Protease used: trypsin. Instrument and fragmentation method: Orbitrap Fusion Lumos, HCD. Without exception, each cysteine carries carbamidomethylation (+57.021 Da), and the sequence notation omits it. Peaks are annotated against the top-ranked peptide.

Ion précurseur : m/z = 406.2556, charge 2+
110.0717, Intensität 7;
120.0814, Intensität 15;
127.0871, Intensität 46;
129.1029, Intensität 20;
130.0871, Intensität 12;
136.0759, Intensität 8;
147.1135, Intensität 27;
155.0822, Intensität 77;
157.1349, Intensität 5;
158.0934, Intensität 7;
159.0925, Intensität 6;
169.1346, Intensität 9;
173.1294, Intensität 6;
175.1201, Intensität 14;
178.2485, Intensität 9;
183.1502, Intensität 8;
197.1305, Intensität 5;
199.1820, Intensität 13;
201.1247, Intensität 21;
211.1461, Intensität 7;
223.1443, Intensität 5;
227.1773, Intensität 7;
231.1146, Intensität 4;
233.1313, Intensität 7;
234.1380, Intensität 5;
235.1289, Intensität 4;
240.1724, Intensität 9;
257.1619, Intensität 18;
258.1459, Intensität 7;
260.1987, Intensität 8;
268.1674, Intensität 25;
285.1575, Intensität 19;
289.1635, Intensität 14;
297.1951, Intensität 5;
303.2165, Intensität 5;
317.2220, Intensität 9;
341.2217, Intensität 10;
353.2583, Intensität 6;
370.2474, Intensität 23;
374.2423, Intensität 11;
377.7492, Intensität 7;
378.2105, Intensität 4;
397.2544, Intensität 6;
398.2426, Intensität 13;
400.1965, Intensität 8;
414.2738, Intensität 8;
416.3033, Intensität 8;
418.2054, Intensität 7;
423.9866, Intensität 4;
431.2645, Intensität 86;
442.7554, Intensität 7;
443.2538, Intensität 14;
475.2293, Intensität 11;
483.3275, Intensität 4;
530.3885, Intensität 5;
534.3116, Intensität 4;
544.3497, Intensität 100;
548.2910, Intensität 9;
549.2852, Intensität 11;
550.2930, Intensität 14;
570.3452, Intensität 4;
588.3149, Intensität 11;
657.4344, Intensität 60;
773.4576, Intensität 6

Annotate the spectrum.
y1 +K 147.11; y2 +I 260.20; y3 +G 317.22; y4 +G 374.24; y5 +G 431.26; y6 +L 544.35; y7 +L 657.43; y8++ +P 377.75; b2 +GP 155.08; b3 +L 268.17; y1-H2O 129.10; y1-NH3 130.09; b7-H2O 534.31; a2 127.09; a3 240.17; parent-H2O++ 397.25; int. PL-CO 183.15; int. LL-CO 199.18; int. PL 211.15; int. LL 227.18; int. LGGG 285.16; int. LLGG 341.22

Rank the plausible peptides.
GPLLGGGIK
P(correct): 99%
Competing matches: none found

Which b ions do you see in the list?
b2 and b3.